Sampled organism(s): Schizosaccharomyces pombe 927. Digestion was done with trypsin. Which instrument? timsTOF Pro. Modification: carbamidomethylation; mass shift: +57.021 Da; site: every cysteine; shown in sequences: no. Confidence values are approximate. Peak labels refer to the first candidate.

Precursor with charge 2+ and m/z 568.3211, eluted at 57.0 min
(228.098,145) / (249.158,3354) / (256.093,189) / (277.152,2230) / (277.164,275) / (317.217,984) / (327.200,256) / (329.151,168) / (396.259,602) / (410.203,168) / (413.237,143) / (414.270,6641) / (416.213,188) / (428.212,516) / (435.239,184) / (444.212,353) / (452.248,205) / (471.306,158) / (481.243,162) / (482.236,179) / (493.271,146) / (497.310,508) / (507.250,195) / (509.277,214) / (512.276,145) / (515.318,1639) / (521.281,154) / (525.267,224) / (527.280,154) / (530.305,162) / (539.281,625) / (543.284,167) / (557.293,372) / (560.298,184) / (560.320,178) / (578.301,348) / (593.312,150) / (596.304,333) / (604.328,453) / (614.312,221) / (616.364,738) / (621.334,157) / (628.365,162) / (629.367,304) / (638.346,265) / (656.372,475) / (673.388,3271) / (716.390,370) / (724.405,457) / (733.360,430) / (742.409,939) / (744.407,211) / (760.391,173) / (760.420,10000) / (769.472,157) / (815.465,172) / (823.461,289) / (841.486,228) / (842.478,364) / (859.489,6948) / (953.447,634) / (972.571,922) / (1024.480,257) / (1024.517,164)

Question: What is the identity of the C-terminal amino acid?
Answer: Lysine, symbol K.

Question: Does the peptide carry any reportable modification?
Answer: Nope.

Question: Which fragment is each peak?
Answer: 249.158 is a2; 277.152 is b2; 317.217 is y3; 396.259 is y4-H2O; 413.237 is int TTPL; 414.270 is y4; 497.310 is y5-H2O; 515.318 is y5; 616.364 is y6; 673.388 is y7; 742.409 is y8-H2O; 760.420 is y8; 841.486 is y9-H2O; 859.489 is y9; 972.571 is y10

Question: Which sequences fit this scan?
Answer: YLVSGTTPLGK - almost certain, 99%

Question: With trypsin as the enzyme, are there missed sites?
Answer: No.